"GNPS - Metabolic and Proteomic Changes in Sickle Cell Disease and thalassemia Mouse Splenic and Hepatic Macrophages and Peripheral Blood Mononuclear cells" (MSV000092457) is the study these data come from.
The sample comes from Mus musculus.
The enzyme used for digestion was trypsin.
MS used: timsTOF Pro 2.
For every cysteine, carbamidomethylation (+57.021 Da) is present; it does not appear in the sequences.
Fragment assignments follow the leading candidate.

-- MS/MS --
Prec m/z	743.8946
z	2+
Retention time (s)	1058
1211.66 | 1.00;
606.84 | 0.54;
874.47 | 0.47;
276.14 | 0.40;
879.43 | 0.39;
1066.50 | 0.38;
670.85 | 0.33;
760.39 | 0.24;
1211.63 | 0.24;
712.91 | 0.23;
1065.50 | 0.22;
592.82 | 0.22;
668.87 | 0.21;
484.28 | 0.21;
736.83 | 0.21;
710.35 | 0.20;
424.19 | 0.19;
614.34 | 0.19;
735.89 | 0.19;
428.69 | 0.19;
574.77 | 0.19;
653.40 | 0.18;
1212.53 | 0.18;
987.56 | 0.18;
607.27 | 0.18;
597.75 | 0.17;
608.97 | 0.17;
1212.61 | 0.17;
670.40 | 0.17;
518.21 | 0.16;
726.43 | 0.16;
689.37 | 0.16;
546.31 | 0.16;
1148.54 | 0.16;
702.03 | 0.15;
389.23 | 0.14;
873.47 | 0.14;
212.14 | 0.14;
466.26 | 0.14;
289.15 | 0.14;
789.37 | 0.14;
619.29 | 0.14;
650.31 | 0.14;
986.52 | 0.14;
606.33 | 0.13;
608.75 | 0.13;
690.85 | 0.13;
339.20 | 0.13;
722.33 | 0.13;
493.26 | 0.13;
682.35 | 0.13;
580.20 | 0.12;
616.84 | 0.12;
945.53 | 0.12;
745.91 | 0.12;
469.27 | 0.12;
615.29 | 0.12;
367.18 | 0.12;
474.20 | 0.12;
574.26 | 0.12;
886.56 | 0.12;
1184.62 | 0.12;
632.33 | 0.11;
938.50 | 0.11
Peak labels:
1211.66  y10
276.14  b2
670.85  b11 2+
760.39  y6
1211.63  b10
484.28  LLQE internal
614.34  b5
389.23  y3
873.47  y7
606.33  b10 2+
339.20  PQL internal
632.33  y5
Peptide: M[Oxidation]KPQLLQENLEK, almost certain
Formula: C64H111N17O21S | Calculated monoisotopic mass: 1485.7861 Da | Precursor error: -7.7 ppm | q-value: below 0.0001 | Taxon: Mus musculus | Measured neutral mass: 1485.775 Da | Residues whose order the peaks leave open: M1-K2, P3-L5, E8-N9